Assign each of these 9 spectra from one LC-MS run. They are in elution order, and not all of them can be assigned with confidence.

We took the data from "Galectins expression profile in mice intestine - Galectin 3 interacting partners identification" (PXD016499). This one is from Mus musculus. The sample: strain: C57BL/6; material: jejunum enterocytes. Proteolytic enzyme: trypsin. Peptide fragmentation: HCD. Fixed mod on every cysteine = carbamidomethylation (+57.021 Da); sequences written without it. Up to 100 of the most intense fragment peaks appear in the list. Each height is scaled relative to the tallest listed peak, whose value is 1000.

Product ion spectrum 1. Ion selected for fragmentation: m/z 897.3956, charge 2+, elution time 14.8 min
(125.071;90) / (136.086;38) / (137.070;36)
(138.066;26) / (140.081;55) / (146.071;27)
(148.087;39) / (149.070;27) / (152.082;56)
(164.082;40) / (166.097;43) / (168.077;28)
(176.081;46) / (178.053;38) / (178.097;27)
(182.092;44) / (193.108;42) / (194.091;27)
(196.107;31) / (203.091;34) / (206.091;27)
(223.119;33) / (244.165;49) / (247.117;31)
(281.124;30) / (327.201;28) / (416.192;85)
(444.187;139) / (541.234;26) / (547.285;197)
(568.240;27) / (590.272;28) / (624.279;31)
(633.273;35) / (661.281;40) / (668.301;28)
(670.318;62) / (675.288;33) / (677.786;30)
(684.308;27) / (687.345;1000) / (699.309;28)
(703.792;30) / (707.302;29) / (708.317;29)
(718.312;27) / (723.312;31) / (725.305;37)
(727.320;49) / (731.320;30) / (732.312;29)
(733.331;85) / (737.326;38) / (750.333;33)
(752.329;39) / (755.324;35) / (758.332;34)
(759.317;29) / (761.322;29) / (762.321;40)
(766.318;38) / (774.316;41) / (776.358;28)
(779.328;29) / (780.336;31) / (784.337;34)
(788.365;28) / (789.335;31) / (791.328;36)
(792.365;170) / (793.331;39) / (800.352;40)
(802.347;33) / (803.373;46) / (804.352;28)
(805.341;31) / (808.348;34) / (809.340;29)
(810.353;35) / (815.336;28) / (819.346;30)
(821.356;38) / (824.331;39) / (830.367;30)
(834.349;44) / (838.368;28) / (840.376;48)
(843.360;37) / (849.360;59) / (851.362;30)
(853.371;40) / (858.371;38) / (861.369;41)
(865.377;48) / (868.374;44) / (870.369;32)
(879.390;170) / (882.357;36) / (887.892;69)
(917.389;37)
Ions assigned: none made
Plausible peptides: no reliable match

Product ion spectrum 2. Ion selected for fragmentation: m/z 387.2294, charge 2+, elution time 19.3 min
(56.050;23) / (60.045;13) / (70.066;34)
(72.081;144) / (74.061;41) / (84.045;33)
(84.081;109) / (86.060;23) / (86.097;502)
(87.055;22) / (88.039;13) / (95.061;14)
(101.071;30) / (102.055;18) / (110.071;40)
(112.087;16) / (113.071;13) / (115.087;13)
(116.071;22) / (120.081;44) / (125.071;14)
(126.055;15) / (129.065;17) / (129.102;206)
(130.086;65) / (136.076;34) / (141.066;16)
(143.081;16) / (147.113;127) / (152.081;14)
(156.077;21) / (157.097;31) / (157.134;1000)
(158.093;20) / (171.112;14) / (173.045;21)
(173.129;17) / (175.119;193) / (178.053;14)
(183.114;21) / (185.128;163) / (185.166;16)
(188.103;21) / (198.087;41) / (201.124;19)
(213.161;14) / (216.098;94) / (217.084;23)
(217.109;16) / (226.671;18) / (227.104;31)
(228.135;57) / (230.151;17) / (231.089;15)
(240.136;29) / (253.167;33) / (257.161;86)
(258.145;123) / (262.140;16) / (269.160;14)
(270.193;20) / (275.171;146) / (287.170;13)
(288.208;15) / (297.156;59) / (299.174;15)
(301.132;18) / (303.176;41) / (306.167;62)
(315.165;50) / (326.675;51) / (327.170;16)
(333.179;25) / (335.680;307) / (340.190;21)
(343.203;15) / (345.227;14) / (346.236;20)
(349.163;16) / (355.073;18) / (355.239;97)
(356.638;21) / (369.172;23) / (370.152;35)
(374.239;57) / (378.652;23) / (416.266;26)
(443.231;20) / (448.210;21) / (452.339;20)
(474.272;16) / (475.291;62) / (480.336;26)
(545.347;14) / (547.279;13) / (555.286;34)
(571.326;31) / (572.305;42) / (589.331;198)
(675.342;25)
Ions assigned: 147.113: y(1), 275.171: y(2), 374.239: y(3), 475.291: y(4), 589.331: y(5), 185.128: b(2), 299.174: b(3), 129.102: y(1)-H2O, 130.086: y(1)-NH3, 257.161: y(2)-H2O, 258.145: y(2)-NH3, 572.305: y(5)-NH3, 157.134: a(2), 173.129: int TV-CO, 183.114: int TV-H2O, 188.103: int NT-CO, 198.087: int NT-H2O, 201.124: int TV, 216.098: int NT, 228.135: int IN, 297.156: int NTV-H2O, 315.165: int NTV, 72.081: imm(V), 74.061: imm(T), 84.045: imm(Q-NH3), 84.081: imm(K-NH3), 86.097: imm(L/I), 87.055: imm(N), 101.071: imm(Q)
Plausible peptides:
1. AINTVQK, probability 80%
2. anything else, probability 20%

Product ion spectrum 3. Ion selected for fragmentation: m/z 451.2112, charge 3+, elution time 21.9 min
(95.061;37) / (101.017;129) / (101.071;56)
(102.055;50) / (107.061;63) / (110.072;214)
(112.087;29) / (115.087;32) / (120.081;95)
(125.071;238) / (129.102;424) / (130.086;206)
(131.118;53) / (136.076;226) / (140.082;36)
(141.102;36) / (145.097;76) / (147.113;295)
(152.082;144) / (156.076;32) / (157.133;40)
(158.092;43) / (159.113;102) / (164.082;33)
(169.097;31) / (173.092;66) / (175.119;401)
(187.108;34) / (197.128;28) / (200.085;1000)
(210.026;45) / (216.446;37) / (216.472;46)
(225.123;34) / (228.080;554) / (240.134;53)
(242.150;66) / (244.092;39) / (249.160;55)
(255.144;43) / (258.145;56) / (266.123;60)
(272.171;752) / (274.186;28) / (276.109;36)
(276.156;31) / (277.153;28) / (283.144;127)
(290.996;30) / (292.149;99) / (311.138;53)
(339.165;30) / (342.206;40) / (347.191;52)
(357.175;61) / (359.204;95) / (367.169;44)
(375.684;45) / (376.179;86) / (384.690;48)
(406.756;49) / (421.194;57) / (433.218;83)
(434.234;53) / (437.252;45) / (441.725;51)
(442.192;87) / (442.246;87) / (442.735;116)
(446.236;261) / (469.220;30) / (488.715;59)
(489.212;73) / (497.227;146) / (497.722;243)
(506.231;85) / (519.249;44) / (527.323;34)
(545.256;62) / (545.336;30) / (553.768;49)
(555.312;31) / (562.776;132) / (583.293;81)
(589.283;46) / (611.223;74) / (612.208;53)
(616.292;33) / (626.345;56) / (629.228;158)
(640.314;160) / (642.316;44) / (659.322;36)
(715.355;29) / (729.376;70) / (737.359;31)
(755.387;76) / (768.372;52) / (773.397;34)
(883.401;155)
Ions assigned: none made
Plausible peptides: no peptide assigned

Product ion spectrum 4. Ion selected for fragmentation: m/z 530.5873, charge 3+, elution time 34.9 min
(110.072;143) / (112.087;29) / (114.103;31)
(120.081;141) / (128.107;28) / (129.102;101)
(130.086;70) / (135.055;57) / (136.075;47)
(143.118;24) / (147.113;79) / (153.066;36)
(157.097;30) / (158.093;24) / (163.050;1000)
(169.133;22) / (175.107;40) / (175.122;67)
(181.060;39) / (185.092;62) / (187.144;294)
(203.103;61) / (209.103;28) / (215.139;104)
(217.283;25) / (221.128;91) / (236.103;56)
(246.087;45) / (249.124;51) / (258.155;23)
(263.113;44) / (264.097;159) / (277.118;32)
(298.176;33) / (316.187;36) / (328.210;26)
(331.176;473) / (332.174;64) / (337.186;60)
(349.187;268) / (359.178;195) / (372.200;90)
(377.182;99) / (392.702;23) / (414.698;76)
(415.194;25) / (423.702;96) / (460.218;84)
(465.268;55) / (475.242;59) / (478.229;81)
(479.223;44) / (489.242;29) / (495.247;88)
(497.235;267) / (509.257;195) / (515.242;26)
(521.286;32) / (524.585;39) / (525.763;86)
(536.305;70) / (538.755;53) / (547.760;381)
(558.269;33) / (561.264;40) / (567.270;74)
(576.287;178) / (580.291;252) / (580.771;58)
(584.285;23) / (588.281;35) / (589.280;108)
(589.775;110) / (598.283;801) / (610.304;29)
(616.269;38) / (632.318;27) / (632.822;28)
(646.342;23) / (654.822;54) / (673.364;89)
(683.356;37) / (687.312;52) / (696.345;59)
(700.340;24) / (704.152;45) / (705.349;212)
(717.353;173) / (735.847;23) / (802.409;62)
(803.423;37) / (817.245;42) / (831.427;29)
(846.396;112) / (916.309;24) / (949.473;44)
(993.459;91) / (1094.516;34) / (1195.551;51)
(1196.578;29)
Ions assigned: none made
Plausible peptides: unassigned

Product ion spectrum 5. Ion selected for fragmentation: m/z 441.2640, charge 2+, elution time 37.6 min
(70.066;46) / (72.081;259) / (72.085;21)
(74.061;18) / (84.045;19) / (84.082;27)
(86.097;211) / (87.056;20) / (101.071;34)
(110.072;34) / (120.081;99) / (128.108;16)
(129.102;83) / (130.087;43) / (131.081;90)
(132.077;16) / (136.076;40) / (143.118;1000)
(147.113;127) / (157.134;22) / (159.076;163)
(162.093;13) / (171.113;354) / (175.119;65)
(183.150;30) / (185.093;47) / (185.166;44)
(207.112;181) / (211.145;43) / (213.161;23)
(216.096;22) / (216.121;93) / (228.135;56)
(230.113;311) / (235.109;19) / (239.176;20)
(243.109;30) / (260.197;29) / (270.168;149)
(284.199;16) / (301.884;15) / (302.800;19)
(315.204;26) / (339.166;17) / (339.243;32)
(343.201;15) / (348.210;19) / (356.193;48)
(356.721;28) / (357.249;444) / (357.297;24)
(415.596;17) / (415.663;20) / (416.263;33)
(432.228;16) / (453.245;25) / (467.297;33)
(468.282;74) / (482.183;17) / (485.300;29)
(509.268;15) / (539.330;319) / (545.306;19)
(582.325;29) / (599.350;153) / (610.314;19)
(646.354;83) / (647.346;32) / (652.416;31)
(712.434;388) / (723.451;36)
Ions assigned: none made
Plausible peptides: none found

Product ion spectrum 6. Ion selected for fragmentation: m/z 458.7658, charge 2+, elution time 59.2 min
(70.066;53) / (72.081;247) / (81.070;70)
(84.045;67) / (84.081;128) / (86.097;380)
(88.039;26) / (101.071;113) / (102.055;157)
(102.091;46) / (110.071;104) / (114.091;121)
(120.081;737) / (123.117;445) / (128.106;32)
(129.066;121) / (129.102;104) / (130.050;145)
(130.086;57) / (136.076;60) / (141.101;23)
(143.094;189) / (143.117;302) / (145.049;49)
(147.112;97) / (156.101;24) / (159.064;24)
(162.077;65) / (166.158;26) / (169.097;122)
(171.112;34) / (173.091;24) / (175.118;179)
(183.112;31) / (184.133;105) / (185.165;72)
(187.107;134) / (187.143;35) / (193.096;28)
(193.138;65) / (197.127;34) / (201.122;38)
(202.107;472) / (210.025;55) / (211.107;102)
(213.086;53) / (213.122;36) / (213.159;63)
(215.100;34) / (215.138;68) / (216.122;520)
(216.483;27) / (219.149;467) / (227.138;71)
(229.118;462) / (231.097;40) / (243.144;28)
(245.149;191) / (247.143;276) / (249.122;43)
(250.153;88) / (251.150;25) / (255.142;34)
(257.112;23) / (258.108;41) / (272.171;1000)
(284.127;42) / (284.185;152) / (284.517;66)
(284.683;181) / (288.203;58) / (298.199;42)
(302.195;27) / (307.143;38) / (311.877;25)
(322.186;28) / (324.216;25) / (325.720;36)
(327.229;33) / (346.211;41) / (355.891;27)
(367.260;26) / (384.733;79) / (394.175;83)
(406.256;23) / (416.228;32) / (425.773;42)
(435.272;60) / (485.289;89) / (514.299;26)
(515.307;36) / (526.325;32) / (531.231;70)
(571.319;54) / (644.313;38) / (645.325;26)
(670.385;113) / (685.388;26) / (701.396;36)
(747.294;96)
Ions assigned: none made
Plausible peptides: unidentified

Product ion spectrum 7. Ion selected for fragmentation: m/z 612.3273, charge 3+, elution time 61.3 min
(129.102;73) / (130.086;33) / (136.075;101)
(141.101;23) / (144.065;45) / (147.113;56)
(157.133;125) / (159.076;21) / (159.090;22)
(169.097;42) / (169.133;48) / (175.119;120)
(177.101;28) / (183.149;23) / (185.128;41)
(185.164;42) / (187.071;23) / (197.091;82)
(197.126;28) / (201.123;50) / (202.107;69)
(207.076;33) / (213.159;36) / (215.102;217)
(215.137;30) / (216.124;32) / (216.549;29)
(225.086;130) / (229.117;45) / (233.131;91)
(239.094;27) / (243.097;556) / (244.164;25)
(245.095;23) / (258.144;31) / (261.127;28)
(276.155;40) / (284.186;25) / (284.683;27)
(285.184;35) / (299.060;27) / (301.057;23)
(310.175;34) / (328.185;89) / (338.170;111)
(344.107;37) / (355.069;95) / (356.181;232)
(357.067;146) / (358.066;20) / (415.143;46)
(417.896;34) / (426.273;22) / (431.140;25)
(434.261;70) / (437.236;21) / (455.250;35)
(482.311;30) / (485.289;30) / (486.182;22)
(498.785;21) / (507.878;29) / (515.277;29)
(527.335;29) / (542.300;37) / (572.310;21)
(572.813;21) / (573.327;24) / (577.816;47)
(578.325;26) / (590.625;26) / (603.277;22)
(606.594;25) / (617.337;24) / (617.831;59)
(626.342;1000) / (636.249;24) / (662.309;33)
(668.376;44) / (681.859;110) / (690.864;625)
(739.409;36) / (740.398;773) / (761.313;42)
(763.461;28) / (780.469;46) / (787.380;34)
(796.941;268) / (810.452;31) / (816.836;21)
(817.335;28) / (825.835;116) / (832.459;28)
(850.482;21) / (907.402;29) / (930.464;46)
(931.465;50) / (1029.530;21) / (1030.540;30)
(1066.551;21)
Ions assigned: none made
Plausible peptides: unidentified

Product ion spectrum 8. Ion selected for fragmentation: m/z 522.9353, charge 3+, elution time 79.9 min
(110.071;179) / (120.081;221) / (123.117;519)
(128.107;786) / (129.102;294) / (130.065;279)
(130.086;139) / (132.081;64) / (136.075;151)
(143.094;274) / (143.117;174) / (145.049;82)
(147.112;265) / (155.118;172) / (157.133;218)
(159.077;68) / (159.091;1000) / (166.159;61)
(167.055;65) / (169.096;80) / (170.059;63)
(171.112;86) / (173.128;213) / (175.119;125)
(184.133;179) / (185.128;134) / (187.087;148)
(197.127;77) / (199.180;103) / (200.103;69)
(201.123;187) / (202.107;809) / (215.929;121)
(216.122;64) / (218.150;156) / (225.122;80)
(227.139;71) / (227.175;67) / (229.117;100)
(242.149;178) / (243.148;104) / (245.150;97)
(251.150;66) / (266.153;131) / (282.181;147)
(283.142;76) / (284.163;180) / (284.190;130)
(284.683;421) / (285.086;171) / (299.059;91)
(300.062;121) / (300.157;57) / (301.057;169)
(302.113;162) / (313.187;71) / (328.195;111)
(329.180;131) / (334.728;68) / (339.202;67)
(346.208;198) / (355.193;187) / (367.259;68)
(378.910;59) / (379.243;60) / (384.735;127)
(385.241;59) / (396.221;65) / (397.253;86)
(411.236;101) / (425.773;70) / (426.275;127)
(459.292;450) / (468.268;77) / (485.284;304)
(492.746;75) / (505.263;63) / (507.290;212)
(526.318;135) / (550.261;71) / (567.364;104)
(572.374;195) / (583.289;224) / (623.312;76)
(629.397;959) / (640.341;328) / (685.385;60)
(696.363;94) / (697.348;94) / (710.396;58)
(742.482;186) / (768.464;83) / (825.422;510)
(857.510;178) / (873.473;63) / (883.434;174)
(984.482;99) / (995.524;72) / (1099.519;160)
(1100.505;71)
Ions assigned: none made
Plausible peptides: not identified
Several fragments fit a peptide of similar m/z: KNPALWDLGIIQAK, 3+, precursor 522.97. Ions: 147.112: y(1), 218.150: y(2), 243.148: b(2), 346.208: y(3), 411.236: b(4), 459.292: y(4), 572.374: y(5), 629.397: y(6), 710.396: b(6), 742.482: y(7), 825.422: b(7), 857.510: y(8), 995.524: b(9)

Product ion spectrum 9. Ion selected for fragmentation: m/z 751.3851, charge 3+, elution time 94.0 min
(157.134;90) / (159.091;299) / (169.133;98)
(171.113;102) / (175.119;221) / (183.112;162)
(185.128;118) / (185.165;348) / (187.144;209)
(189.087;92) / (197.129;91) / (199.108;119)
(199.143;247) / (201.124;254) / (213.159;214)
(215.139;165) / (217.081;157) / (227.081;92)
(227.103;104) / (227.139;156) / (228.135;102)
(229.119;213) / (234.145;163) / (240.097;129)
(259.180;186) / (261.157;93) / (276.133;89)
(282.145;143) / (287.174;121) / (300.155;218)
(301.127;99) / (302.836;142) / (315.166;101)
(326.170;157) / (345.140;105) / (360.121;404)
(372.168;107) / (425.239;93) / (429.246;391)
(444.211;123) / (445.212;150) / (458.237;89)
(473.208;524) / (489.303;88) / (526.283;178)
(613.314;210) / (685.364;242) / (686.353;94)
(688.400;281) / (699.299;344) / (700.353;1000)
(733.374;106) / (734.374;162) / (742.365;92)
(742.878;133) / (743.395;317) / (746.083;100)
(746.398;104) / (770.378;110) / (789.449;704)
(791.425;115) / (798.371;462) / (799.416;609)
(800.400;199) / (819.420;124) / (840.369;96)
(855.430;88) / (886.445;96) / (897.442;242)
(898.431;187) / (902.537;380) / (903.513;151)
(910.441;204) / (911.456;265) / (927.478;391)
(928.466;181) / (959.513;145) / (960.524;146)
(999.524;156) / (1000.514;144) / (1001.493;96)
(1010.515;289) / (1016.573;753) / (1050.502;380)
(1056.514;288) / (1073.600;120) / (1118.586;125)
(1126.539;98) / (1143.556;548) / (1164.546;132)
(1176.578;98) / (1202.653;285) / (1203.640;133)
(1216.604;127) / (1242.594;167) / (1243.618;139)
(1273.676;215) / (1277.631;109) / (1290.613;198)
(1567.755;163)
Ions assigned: none made
Plausible peptides: no peptide assigned
Several fragments fit a peptide of similar m/z: EVAWNLTSVDLVR, 2+, precursor 751.40. Ions: 175.119: y(1), 229.119: b(2), 300.155: b(3), 688.400: y(6), 789.449: y(7), 1000.514: b(9), 1016.573: y(9), 1202.653: y(10)